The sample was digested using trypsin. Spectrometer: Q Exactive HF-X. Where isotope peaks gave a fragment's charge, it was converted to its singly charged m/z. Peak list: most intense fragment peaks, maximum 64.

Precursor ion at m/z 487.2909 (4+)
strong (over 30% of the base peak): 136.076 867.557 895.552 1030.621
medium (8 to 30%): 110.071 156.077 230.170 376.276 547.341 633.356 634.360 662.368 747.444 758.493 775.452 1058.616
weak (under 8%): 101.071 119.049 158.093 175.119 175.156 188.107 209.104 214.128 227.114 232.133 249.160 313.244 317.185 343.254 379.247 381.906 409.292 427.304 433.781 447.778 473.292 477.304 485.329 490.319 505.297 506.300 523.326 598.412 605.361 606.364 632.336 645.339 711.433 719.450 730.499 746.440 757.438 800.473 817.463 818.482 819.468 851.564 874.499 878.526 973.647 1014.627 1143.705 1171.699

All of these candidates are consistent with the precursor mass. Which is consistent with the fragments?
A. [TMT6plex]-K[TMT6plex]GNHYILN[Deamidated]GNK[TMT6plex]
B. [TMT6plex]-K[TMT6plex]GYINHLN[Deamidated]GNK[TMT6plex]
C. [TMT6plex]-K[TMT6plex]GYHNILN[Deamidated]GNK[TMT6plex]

Candidate A: [TMT6plex]-K[TMT6plex]GNHYILN[Deamidated]GNK[TMT6plex]. The counts of b and y ions that match are 9 for A, 6 for B and 7 for C.

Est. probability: 99%
Marked peaks:
110.07: imm H
136.08: imm Y
230.17: intact tag
376.28: y1
473.29: y2-NH3
490.32: y2
547.34: y3
645.34: y4-NH3
662.37: y4
730.50: a3
758.49: b3
775.45: y5
867.56: a4
878.53: b4-NH3
895.55: b4
1030.62: a5
1058.62: b5
1143.71: a6
1171.70: b6